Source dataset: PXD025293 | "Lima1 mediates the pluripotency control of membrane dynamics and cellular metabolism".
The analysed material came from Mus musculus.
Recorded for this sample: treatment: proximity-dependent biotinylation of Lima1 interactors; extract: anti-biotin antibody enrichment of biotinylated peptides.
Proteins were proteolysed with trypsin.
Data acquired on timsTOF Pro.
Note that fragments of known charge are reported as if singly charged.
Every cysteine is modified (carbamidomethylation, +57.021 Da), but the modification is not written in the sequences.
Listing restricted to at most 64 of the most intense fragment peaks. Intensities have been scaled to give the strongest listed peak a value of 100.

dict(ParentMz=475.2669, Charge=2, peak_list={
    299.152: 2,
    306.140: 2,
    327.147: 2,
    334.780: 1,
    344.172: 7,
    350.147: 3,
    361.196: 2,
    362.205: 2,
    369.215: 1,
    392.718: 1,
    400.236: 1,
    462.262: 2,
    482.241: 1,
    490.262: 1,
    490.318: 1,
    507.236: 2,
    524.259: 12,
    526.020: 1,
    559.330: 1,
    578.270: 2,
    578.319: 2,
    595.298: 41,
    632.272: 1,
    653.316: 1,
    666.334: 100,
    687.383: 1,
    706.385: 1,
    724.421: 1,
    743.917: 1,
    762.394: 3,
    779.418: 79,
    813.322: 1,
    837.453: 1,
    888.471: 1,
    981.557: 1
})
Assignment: AVLAAYWR
Conf.: 99%
Formula: C46H68N12O10; Theoretical neutral mass: 948.5181 Da; Bond coverage: 5 of 7; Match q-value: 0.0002; Protein match: Fatty acid synthase (Fasn, P19096); Position in protein: 599-606; Organism: Mus musculus; Measured neutral mass: 948.519 Da; Peptide ends: one end was not made by the enzyme; Order taken from the database: A1-V2, W7-R8
Annotation: 361.196 -> y2; 524.259 -> y3; 595.298 -> y4; 666.334 -> y5; 779.418 -> y6; 344.172 -> y2-17; 507.236 -> y3-17; 578.270 -> y4-17; 762.394 -> y6-17; 350.147 -> int. YW